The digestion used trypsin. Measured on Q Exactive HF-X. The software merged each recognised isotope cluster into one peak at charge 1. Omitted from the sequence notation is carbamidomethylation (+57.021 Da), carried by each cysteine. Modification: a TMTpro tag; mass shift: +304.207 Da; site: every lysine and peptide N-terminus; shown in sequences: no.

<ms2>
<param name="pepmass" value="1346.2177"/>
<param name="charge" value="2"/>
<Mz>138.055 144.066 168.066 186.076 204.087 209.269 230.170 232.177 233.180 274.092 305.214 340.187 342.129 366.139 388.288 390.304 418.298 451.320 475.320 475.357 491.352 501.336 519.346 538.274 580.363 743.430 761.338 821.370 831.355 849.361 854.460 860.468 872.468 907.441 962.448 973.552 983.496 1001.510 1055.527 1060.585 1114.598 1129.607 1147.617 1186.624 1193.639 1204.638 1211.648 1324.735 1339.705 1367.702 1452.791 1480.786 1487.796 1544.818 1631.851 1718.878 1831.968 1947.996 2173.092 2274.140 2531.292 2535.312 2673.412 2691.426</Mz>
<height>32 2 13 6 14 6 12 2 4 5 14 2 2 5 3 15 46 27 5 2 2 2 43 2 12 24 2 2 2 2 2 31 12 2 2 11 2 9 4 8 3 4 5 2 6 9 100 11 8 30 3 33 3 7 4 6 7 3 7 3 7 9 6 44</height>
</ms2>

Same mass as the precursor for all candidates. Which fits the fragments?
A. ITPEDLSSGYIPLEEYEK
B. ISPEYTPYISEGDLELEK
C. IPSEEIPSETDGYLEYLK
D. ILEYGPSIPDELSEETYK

Choose A, ITPEDLSSGYIPLEEYEK. Looking at matched b and y ions, we get 24 for A, 4 for B, 7 for C and 7 for D.

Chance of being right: 99%
Assigned peaks:
y1 +K	451.320
y2 +E	580.363
y3 +Y	743.430
y4 +E	872.468
y5 +E	1001.510
y6 +L	1114.598
y7 +P	1211.648
y8 +I	1324.735
y9 +Y	1487.796
y10 +G	1544.818
y11 +S	1631.851
y12 +S	1718.878
y13 +L	1831.968
y16 +PED	2173.092
y17 +T	2274.140
b1 +I	418.298
b2 +T	519.346
b5 +PED	860.468
b6 +L	973.552
b7 +S	1060.585
b8 +S	1147.617
b9 +G	1204.638
b10 +Y	1367.702
b11 +I	1480.786
y4-H2O	854.460
y5-H2O	983.496
y7-H2O	1193.639
b2-H2O	501.336
b8-H2O	1129.607
b9-H2O	1186.624
a1	390.304
a2	491.352
a10	1339.705
a11	1452.791
p	2691.426
PLE internal	340.187
PED internal	342.129
PLEEYE internal	761.338
whole tag	305.214